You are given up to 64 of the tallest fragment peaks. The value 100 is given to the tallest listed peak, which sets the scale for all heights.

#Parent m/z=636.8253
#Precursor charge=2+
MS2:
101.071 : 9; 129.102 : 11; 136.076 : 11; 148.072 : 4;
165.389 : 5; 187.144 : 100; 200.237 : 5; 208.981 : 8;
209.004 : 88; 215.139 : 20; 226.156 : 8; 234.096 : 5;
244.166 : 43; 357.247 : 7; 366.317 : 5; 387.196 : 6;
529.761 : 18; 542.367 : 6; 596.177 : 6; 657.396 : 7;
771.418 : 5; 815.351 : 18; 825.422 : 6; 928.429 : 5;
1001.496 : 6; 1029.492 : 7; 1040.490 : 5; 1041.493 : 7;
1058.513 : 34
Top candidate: TLGDDNN(+0.98)GKIPK (high)
PTMs: deamidation on N7; Calculated mass: 1271.6357 Da; Error: +0.2 ppm; Bond coverage: 6 of 11; Neutral mass: 1271.636 Da; Residues the ladder does not order: T1-L2, D4-N6, G8-K9, P11-K12
Fragment ions: a2 at 187.144, y2 at 244.166, y10 at 1058.513, b2 at 215.139, y10++ at 529.761, y1-H2O at 129.102, y2-H2O at 226.156, y10-NH3 at 1041.493, y6 at 657.396, b10 at 1029.492, y3 at 357.247, y5 at 542.367, y9 at 1001.496, y10-H2O at 1040.490

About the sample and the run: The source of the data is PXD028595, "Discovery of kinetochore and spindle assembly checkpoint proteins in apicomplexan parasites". The sample analysed here came from Plasmodium berghei anka. Sample details: strain: ANKA; extract: immunoprecipitation (on-bead digest). MS/MS acquired on Q Exactive HF.